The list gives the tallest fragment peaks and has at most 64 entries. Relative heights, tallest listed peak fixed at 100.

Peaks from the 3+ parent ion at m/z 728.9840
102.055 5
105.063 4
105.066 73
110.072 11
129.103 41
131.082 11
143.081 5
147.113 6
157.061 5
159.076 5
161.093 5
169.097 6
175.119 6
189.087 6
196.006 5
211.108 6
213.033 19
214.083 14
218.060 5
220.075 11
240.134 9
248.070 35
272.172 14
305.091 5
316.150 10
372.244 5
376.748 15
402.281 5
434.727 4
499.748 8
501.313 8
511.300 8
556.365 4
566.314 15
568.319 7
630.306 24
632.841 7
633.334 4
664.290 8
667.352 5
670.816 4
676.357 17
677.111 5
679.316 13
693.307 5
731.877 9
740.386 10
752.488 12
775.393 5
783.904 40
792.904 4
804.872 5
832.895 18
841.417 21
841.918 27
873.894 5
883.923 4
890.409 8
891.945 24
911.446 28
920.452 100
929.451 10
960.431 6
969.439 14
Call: SC(cam)GTDSQSENEAS(ph)PVKRPR [0.98]
Calculated monoisotopic mass: 2183.9267 Da | Mass error: +1.6 ppm | Matched intensity: 52% | Bonds covered: 8 of 18 | Organism: Homo sapiens | Precursor neutral mass: 2183.930 Da | Stretches of unproven order: S1-C2, S6-S13, P14-V15, K16-R17
Ions assigned: y1 175.119, y2 272.172, y4 556.365, y6 752.488, y6^2 376.748, y14^2 832.895, y15^2 890.409, y17^2 969.439, b2 248.070, b3 305.091, y9-H3PO4^2 511.300, y10-H3PO4^2 568.319, y11-H3PO4^2 632.841, y12-H3PO4^2 676.357, y13-H3PO4^2 740.386, y14-H3PO4^2 783.904, y15-H3PO4^2 841.417, y16-H3PO4^2 891.945, y17-H3PO4^2 920.452, y17-H2O^2 960.431, a2 220.075, int GT-CO 131.082, int GT 159.076, int C(cam)G 218.060, Imm-E 102.055, y11-H3PO4^2+i 633.334, y15-H3PO4^2+i 841.918

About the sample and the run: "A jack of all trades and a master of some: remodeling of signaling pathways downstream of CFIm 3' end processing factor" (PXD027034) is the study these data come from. Sample source (organism): Homo sapiens. Recorded for this sample: material: cultured cells (cell line). Instrument used: Q Exactive HF.